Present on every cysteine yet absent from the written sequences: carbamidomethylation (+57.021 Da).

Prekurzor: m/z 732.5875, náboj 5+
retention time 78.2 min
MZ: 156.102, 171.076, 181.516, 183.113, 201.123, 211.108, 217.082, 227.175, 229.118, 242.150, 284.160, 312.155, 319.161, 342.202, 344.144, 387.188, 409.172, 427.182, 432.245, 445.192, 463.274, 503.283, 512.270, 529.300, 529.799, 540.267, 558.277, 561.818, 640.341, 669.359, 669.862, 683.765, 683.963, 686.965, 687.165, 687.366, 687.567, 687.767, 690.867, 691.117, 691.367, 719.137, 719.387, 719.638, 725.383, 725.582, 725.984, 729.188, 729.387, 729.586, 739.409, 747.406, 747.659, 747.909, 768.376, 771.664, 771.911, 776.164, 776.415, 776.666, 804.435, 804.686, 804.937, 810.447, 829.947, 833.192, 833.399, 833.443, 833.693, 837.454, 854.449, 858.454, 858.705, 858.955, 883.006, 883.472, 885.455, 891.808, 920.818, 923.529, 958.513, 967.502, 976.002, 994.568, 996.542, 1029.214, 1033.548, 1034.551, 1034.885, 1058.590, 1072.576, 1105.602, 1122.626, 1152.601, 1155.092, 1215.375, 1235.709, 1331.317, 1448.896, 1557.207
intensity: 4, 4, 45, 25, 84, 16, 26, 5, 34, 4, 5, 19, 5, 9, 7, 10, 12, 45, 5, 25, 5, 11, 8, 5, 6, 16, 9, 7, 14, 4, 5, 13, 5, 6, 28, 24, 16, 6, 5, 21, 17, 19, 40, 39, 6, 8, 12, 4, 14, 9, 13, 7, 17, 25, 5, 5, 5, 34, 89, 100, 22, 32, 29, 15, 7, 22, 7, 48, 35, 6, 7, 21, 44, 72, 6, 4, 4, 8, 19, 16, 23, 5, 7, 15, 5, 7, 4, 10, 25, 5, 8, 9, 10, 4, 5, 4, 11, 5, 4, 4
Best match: EVTDIDILSYMMDKGAITKDAIIQALAVHALGDK [secure, 99%]
Calculated mass: 3657.8998 Da | Intensity explained: 32% | Protein match: Flagellar radial spoke protein 3 (RSP3, P12759) | Neutral mass: 3657.901 Da | Residues the ladder does not order: E1-V2, T3-D4, D6-I7, M11-I22, G32-K34
Identified fragments:
| m/z | ion |
|---|---|
| 201.123 | a2 |
| 211.108 | b2-H2O |
| 229.118 | b2 |
| 242.150 | GAI internal |
| 312.155 | b3-H2O |
| 319.161 | y3 |
| 342.202 | IDI internal |
| 344.144 | DID internal |
| 427.182 | b4-H2O |
| 432.245 | y4 |
| 445.192 | b4 |
| 503.283 | y5 |
| 540.267 | b5-H2O |
| 558.277 | b5 |
| 561.818 | y11^2+ |
| 640.341 | y6 |
| 686.965 | y32^5+ |
| 729.188 | precursor-NH3^5+ |
| 729.387 | precursor-NH3^5+ isotope |
| 729.586 | precursor-NH3^5+ 2nd isotope |
| 739.409 | y7 |
| 768.376 | b7-H2O |
| 810.447 | y8 |
| 837.454 | y24^3+ |
| 891.808 | y25^3+ |
| 920.818 | y26^3+ |
| 923.529 | y9 |
| 958.513 | y27^3+ |
| 994.568 | y10 |
| 1034.551 | y29^3+ |
| 1034.885 | y29^3+ isotope |
| 1105.602 | y11-NH3 |
| 1122.626 | y11 |
| 1235.709 | y12 |

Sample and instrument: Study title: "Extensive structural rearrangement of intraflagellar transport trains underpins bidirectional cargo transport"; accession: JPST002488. In terms of species, the sample is from Chlamydomonas reinhardtii. The study determines the structure of retrograde intraflagellar transport trains in Chlamydomonas cilia using cryo-electron tomography and in situ cross-linking mass spectrometry. Cilia from a temperature-sensitive dynein-2 mutant, shifted to the restrictive temperature to enrich retrograde trains, were cross-linked with DSSO during deciliation. Size-exclusion fractions of the digest were analysed by LC-MS in two independent preparations. Experimental condition: strain: CC-4422 (dhc1b-3, mt+); genotype: dhc1b-3 temperature-sensitive dynein-2 heavy chain mutant; material: cilia; treatment: 34 °C for 10 hours, in situ DSSO cross-linking; medium: Tris-acetate-phosphate (TAP); extract: DSSO cross-linked peptides, size exclusion chromatography fraction; fraction: SEC B2. Cleaved with trypsin. Which instrument? Orbitrap Eclipse.